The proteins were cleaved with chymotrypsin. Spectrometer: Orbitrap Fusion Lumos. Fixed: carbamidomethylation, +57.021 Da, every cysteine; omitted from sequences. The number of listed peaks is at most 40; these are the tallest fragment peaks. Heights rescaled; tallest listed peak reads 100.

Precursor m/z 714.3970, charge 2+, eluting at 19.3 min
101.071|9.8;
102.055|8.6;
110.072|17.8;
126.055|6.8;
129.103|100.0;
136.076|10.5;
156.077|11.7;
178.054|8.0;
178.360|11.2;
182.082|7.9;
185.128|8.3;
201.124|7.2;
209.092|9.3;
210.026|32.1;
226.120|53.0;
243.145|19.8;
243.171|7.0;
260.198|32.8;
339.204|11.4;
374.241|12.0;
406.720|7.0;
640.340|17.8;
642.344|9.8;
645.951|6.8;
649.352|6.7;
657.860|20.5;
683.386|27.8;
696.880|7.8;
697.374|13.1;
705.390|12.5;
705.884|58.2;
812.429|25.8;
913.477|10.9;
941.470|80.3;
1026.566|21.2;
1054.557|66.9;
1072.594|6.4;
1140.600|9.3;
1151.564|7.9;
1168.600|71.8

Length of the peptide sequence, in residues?
Peptide length = 12 residues.

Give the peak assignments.
- immonium E, 102.055
- b2, 185.128
- NK internal, 243.145
- y2-NH3, 243.171
- y2, 260.198
- y3, 374.241
- b7++, 406.720
- b11-NH3++, 640.340
- y11++, 657.860
- b6, 683.386
- precursor-H2O++, 705.390
- precursor-NH3++, 705.884
- b7, 812.429
- a8, 913.477
- b8, 941.470
- a9, 1026.566
- b9, 1054.557
- a10, 1140.600
- b10-NH3, 1151.564
- b10, 1168.600

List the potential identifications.
* LAIRNDEELNKL 0.99